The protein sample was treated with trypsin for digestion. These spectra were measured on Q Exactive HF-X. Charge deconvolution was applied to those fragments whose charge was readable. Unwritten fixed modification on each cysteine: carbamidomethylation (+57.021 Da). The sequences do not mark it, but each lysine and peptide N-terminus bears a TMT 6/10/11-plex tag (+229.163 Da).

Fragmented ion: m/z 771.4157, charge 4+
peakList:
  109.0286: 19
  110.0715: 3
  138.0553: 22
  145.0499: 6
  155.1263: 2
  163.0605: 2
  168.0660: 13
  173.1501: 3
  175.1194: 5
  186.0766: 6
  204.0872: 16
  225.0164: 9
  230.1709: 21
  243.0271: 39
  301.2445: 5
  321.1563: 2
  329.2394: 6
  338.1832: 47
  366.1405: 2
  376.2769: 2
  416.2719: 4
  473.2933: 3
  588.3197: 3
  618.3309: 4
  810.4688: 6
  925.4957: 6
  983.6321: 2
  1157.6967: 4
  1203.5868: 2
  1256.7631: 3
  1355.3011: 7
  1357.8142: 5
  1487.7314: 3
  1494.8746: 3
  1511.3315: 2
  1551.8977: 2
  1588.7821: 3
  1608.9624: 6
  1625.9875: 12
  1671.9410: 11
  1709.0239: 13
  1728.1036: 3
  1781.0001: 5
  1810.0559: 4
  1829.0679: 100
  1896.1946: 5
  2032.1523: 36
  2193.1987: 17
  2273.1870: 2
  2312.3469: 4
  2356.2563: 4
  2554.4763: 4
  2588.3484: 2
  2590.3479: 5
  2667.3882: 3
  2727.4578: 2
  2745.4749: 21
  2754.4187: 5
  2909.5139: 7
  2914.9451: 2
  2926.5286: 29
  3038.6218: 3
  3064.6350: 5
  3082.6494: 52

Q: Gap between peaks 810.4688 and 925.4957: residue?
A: Peak-to-peak difference 115.0269; matches aspartate (D), residue mass 115.0269.

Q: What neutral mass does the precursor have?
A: 3081.634 Da = 4 × (m/z − 1.00728).

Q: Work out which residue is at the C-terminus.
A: Arginine, R.

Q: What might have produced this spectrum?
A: VSPTGEKVTHTGQVYDDKDYR
How sure: secure, 99%

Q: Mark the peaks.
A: 110.0715 [Imm-H], 175.1194 [y1], 230.1709 [cleaved tag], 301.2445 [a1], 321.1563 [y2-NH3], 329.2394 [b1], 338.1832 [y2], 416.2719 [b2], 588.3197 [int. DDK], 810.4688 [y4], 925.4957 [y5], 1157.6967 [b7], 1203.5868 [y7], 1256.7631 [b8], 1357.8142 [b9], 1487.7314 [y10], 1494.8746 [b10], 1588.7821 [y11], 1781.0001 [b13], 2273.1870 [b17], 2667.3882 [y19], 2727.4578 [b19-H2O], 2745.4749 [b19], 2754.4187 [y20], 3082.6494 [precursor]

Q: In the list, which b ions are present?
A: b1, b2, b7, b8, b9, b10, b13, b17 and b19.

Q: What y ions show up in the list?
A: y1, y2, y4, y5, y7, y10, y11, y19 and y20.

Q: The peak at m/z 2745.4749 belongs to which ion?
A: m/z 2745.4749 corresponds to b19, i.e. the first 19 residues (VSPTGEKVTHTGQVYDDKD), charge 1+.

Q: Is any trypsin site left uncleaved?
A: Count: 2. Location: after K7 and K18.